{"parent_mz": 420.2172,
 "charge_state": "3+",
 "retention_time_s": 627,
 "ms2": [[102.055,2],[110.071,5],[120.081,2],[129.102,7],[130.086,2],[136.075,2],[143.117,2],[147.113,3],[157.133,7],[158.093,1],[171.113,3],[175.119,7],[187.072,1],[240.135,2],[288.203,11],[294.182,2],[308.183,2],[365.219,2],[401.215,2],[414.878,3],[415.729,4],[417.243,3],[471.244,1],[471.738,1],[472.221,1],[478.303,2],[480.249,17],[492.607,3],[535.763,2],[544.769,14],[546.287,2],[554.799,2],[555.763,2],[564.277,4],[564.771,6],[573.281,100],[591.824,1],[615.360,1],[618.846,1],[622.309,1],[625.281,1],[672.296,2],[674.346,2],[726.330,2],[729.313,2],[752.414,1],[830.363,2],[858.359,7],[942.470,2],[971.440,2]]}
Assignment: LGEERQEELR
ID confidence: 0.99
Molecular formula: C51H87N17O20; Calculated monoisotopic mass: 1257.6313 Da; Precursor error: -1.2 ppm; Matched intensity: 73%; Cleavages seen: 9 of 9; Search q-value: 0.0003
Marked peaks:
  175.12 y1
  288.20 y2
  417.24 y3
  546.29 y4
  674.35 y5
  415.73 y6^2
  480.25 y7^2
  544.77 y8^2
  573.28 y9^2
  171.11 b2
  971.44 b8
  158.09 y1-NH3
  942.47 y7-NH3
  471.24 y7-H2O^2
  471.74 y7-NH3^2
  535.76 y8-H2O^2
  564.28 y9-H2O^2
  564.77 y9-NH3^2
  143.12 a2
  187.07 int GE
  102.06 imm. E
Probable co-eluting peptide: AIEKKGEGIHHIAFK, 4+, precursor 420.24. Ions: y1 147.11, y2 294.18, y3 365.22, y4 478.30, y5 615.36, y6 752.41

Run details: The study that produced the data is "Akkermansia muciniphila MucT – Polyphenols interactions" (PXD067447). Material from Akkermansia muciniphila ATCC BAA-835 was analysed. The sample: strain: MucT (ATCC BAA-835); material: cells; medium: basal medium; treatment: vehicle control; time: 12 h. The protein sample was treated with trypsin for digestion. Spectra were recorded on Orbitrap Exploris 480 using HCD fragmentation.